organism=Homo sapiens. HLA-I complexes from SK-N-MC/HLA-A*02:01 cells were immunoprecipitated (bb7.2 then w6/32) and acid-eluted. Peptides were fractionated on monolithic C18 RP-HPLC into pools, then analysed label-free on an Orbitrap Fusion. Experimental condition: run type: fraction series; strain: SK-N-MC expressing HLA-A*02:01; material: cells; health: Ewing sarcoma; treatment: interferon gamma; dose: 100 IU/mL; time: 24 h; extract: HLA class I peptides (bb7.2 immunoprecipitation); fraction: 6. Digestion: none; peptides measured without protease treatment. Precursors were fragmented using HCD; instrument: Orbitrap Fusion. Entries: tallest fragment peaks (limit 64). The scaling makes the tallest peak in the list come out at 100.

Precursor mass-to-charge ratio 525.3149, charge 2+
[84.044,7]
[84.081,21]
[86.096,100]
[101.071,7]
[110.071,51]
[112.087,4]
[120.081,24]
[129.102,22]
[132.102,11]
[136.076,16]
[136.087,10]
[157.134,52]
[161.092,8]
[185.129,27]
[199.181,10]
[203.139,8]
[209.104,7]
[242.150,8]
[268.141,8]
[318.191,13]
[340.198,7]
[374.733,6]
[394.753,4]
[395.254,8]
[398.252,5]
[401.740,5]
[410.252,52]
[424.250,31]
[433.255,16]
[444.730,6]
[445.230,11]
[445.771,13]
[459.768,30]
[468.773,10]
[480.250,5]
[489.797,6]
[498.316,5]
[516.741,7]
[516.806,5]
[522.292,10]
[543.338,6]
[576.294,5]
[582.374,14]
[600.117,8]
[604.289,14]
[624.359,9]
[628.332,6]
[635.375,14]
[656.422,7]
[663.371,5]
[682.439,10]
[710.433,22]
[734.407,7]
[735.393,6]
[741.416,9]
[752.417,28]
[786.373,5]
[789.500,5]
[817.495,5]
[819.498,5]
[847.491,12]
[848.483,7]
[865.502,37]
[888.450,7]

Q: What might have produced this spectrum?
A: ALLQRQHAL
Posterior probability: 0.99

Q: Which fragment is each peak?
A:
132.102: y1+
203.139: y2+
340.198: y3+
624.359: y5+
752.417: y6+
865.502: y7+
433.255: y7++
489.797: y8++
185.129: b2+
582.374: b5+
710.433: b6+
847.491: b7+
424.250: b7++
459.768: b8++
735.393: y6-NH3+
848.483: y7-NH3+
157.134: a2+
682.439: a6+
819.498: a7+
516.806: parent-NH3++
209.104: int. HA
242.150: int. LQ
398.252: int. LQR
84.044: Q-NH3 immonium
86.096: L/I immonium
101.071: Q immonium
110.071: H immonium
112.087: R-NH3 immonium

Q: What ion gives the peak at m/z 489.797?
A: The ion y8++ gives the peak at m/z 489.797; it corresponds to the last 8 residues (LLQRQHAL), charge 2+.